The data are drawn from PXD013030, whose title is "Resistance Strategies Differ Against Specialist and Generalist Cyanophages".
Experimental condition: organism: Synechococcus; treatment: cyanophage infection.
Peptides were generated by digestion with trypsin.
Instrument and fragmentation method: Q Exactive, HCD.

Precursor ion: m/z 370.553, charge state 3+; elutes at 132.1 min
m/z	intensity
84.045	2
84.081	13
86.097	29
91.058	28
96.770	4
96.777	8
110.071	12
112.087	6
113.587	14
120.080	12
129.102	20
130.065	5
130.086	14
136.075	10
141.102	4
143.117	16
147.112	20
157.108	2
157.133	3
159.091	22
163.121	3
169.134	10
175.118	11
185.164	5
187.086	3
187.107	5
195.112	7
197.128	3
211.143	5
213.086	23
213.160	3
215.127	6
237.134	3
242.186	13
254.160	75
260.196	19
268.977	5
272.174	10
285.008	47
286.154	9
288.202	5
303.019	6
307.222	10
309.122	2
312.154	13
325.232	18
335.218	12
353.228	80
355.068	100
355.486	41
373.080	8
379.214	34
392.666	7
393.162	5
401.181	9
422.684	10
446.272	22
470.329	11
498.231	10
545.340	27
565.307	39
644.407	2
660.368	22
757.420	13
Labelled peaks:
147.112: y1 +K
260.196: y2 +L
446.272: y3 +W
545.340: y4 +V
660.368: y5 +D
757.420: y6 +P
379.214: y6++
254.160: b2 +RP
353.228: b3 +V
565.307: b5 +PD
129.102: y1-H2O
130.086: y1-NH3
242.186: y2-H2O
215.127: y3-NH3++
237.134: b2-NH3
335.218: b3-H2O
325.232: a3
169.134: internal PV-CO
197.128: internal PV
213.086: internal PD
286.154: internal VW
312.154: internal VPD
401.181: internal DVW
498.231: internal PDVW
84.081: immonium K-NH3
86.097: immonium L/I
112.087: immonium R-NH3
159.091: immonium W
Peptide call: RPVPDVWLK (0.99)
Modified residues: none
Matched intensity: 58%
Cleavages seen: 7 of 8
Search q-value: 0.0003
Observed mass: 1108.637 Da